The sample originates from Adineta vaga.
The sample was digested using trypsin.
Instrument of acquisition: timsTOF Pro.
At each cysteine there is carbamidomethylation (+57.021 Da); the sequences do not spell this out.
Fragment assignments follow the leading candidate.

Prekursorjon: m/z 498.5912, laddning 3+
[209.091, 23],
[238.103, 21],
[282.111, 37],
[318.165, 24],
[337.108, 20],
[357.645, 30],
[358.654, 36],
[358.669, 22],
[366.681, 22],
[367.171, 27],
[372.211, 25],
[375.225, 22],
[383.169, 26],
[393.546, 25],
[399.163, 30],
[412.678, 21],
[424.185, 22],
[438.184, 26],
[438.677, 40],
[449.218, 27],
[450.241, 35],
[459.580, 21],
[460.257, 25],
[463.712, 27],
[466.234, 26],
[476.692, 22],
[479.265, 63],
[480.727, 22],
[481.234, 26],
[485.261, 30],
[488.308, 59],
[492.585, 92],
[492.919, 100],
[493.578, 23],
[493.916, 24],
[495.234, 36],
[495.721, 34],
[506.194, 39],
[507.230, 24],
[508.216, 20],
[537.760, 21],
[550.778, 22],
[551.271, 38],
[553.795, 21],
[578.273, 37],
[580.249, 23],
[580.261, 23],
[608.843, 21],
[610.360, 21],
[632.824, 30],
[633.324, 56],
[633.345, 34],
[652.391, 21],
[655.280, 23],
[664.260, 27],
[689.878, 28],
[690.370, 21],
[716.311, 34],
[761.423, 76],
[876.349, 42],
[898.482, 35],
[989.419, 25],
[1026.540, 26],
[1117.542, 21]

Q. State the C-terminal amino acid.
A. K, lysine.

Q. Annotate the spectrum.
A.
y(3) 375.225
y(4) 488.308
y(6) 761.423
y(7) 898.482
y(8)^2 485.261
y(9)^2 553.795
y(11)^2 632.824
b(7)^2 367.171
y(6)-H2O^2 372.211
b(5)-H2O 507.230
b(5)-NH3 508.216
b(6)-H2O 578.273
b(7)-NH3 716.311
b(7)-NH3^2 358.654
b(8)-NH3 876.349
b(8)-H2O^2 438.184
b(8)-NH3^2 438.677
b(9)-NH3 989.419
b(10)-H2O^2 551.271
parent-H2O^3 492.585
parent-NH3^3 492.919
HAHC internal 506.194

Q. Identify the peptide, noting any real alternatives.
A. {"QTSAHAHCILLDK": "99%"}

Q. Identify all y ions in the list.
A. y3, y4, y6, y7, y8, y9 and y11.

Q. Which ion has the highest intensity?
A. m/z 492.919 is parent-NH3^3: the whole peptide after loss of ammonia.

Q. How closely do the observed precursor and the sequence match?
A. The theoretical m/z is 498.5892, which gives an error of +4.1 ppm.